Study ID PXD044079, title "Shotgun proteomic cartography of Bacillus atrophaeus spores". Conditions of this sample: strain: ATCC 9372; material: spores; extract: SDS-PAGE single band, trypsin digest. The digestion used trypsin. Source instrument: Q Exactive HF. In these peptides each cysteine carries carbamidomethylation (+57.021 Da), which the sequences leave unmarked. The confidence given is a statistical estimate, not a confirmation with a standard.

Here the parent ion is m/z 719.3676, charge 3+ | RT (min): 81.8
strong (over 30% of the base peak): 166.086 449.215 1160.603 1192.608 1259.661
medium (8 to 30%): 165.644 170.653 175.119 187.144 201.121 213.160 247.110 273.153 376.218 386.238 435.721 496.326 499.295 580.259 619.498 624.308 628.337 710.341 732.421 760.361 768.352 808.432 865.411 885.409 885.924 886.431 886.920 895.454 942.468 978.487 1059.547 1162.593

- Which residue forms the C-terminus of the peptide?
  The residue is arginine (R).

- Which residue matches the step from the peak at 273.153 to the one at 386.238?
  The gap equals 113.085 and corresponds to leucine or isoleucine (L/I), which has a residue mass of 113.084.

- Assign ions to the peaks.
  y1 (175.119) | y4 (499.295) | y5 (628.337) | y10 (1059.547) | y11 (1160.603) | y12 (1259.661) | y17 2+ (885.924) | y18 2+ (942.468) | b3 (273.153) | b4 (386.238) | b8 (760.361) | b9 2+ (449.215) | b18 2+ (886.431) | b10-H2O (978.487) | int VT (201.121)

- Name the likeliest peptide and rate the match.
  SGKIDGMAHVTGGGFIENLPR
Confidence: 0.99

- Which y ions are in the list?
  y1, y4, y5, y10, y11, y12, y17 and y18.

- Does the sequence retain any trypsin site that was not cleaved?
  Yes; the enzyme missed 1, after K3.

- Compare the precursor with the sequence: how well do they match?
  -1.6 ppm, based on a calculated m/z of 719.3688.

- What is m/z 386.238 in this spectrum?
  It is b4 at m/z 386.238: the first 4 residues (SGKI), charge 1+.